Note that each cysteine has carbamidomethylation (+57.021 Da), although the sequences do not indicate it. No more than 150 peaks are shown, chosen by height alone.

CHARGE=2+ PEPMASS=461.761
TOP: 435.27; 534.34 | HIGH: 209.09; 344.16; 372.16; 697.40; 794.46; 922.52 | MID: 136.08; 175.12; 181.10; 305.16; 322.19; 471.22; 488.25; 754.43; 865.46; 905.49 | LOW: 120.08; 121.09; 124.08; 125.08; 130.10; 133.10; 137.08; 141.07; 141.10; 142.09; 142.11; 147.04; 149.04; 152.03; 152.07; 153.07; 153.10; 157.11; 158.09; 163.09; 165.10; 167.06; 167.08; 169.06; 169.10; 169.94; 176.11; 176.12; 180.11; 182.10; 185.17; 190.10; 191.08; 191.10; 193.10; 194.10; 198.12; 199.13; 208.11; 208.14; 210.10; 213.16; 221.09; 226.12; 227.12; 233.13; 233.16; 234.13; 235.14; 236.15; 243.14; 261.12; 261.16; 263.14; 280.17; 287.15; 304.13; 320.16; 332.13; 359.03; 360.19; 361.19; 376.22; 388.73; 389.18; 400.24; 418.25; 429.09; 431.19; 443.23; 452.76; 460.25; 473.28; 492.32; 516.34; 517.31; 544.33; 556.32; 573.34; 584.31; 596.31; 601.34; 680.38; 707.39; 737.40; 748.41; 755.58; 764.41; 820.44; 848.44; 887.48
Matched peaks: 175.12 = y1 | 322.19 = y2 | 435.27 = y3 | 534.34 = y4 | 697.40 = y5 | 794.46 = y6 | 226.12 = b2 | 389.18 = b3 | 488.25 = b4 | 601.34 = b5 | 748.41 = b6 | 157.11 = y1-H2O | 158.09 = y1-NH3 | 305.16 = y2-NH3 | 418.25 = y3-NH3 | 517.31 = y4-NH3 | 680.38 = y5-NH3 | 208.11 = b2-H2O | 209.09 = b2-NH3 | 372.16 = b3-NH3 | 471.22 = b4-NH3 | 584.31 = b5-NH3 | 198.12 = a2 | 361.19 = a3 | 460.25 = a4 | 573.34 = a5 | 452.76 = parent-H2O(2+) | 922.52 = parent | 185.17 = internal-VL-CO | 213.16 = internal-VL | 233.13 = internal-PY-CO | 233.16 = internal-LF-CO | 235.14 = internal-YV-CO | 261.12 = internal-PY | 261.16 = internal-LF | 263.14 = internal-YV | 360.19 = internal-PYV | 376.22 = internal-YVL | 473.28 = internal-PYVL | 120.08 = imm F | 136.08 = imm Y | 121.09 = imm F iso1 | 137.08 = imm Y iso1 | 176.12 = y1 iso1 | 199.13 = a2 iso1 | 210.10 = b2-NH3 iso1 | 227.12 = b2 iso1 | 234.13 = internal-PY-CO iso1 | 236.15 = internal-YV-CO iso1
Top candidate: QPYVLFR
Certainty: leaning, 75%
Runners-up: other - doubtful, 25%

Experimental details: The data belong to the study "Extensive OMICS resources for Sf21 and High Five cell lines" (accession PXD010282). Species listed for the study: Spodoptera frugiperda and Trichoplusia ni. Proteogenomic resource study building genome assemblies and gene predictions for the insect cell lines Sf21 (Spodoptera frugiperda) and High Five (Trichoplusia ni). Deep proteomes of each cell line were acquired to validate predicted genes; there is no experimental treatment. Sample conditions: strain: High Five; material: cells; extract: tryptic peptides, high pH reversed-phase prefractionated; method: MaxQuant Andromeda peak list, HCD FTMS. The digestion used trypsin. Processing: isotope clusters collapsed and converted to charge 1; other peaks left as measured.